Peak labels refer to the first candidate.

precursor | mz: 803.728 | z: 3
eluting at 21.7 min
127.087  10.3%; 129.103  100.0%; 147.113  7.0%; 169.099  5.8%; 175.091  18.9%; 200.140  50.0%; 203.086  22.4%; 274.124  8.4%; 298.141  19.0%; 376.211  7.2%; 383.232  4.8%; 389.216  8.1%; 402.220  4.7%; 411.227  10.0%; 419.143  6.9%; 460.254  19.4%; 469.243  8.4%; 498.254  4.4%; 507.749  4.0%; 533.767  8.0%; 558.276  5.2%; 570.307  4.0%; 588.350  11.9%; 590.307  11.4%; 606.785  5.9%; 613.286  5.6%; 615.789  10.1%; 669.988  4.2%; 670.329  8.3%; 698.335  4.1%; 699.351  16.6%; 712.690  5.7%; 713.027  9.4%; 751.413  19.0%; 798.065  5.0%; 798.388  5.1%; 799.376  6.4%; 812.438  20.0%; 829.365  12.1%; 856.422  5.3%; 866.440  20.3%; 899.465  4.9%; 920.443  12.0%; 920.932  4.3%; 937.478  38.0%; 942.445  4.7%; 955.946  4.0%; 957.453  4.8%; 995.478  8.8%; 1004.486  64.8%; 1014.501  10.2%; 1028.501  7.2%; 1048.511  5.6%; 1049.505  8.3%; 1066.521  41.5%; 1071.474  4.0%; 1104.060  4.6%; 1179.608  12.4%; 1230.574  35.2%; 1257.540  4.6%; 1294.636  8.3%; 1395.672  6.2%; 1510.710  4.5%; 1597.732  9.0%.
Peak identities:
m/z 147.113: y1
m/z 389.216: y3
m/z 460.254: y4
m/z 588.350: y5
m/z 751.413: y6
m/z 376.211: y6^2
m/z 866.440: y7
m/z 937.478: y8
m/z 469.243: y8^2
m/z 1066.521: y9
m/z 533.767: y9^2
m/z 1179.608: y10
m/z 590.307: y10^2
m/z 1294.636: y11
m/z 1395.672: y12
m/z 1510.710: y13
m/z 1597.732: y14
m/z 799.376: y14^2
m/z 920.443: y16^2
m/z 1004.486: y18^2
m/z 712.690: y19^3
m/z 1104.060: y20^2
m/z 203.086: b2
m/z 274.124: b3
m/z 402.220: b4
m/z 570.307: b6
m/z 699.351: b7
m/z 812.438: b8
m/z 899.465: b9
m/z 1014.501: b10
m/z 507.749: b10^2
m/z 558.276: b11^2
m/z 1230.574: b12
m/z 615.789: b12^2
m/z 129.103: y1-18
m/z 1048.511: y9-18
m/z 1049.505: y9-17
m/z 995.478: y18-18^2
m/z 606.785: b12-18^2
m/z 175.091: a2
m/z 169.099: int PA
m/z 200.140: int AK
m/z 298.141: int PAE
m/z 411.227: int PAEI
m/z 419.143: int SDTD
m/z 613.286: int PAEISD
m/z 713.027: y19^3 M+1
Putative peptide: AMAKPAEISDTDIEADYKANQK
Estimated probability: 99%
Alternative assignments: nothing close
Elemental formula: C102H165N27O38S; Intensity explained: 88%; Protein: Periplasmic chaperone PpiD (C3Y92_03140, A0A4P6HMG5); Residues: 238-259; Measured neutral mass: 2408.162 Da

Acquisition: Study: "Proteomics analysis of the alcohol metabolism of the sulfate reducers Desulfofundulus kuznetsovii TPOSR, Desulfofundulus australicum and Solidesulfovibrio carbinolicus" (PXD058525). Enzymatic digestion was performed using trypsin. Setup: Orbitrap Exploris 480, HCD.